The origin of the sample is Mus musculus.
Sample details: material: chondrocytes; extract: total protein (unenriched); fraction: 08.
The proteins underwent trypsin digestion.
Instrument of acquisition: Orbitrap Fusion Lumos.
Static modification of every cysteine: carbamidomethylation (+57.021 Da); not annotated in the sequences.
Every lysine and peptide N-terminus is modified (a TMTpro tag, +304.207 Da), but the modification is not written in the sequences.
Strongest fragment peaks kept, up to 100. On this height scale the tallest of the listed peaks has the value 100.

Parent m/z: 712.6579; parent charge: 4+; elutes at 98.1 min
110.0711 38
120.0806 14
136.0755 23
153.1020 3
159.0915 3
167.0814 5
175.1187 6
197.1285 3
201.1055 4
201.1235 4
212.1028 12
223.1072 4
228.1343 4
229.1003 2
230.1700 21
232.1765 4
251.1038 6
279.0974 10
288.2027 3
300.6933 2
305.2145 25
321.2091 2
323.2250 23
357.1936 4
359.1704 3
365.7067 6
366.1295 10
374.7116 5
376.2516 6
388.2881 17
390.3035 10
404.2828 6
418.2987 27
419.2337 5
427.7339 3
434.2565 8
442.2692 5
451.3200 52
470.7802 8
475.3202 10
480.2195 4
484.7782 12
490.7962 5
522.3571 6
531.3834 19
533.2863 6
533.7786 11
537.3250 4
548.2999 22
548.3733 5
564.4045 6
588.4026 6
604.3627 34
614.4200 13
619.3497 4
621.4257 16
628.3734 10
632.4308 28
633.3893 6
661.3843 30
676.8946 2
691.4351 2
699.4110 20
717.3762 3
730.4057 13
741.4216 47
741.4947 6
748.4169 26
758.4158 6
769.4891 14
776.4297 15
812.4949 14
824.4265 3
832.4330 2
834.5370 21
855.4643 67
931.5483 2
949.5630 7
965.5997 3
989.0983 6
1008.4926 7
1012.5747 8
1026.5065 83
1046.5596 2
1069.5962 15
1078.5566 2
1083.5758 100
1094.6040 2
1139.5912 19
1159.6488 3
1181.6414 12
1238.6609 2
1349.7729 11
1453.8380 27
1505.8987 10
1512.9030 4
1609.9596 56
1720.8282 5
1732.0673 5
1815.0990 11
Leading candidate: ENLSYDLVPMKN[Deamidated]GGVGIK, high, 99%
Mods: deamidation on N12; Molecular formula: C109[13C]21H214N24[15N]6O37S; Monoisotopic mass: 2846.6034 Da; Precursor mass error: -0.3 ppm; Intensity explained: 35%; Bond coverage: 14 of 17; Species: Mus musculus; Order taken from the database: Y5-D6, G13-V15
Fragment assignments: 136.08 imm Y; 305.21 tag ion; 366.13 internal SYD; 434.26 b1; 451.32 y1; 537.33 y10+++; 548.30 b2; 564.40 y2; 621.43 y3; 633.39 a3; 661.38 b3; 691.44 y8++; 730.41 b4-H2O; 748.42 b4; 776.43 internal PMKN[Deamidated]; 834.54 y6; 949.56 y7; 1008.49 b6-H2O; 1026.51 b6; 1139.59 b7; 1238.66 b8; 1512.90 y9; 1609.96 y10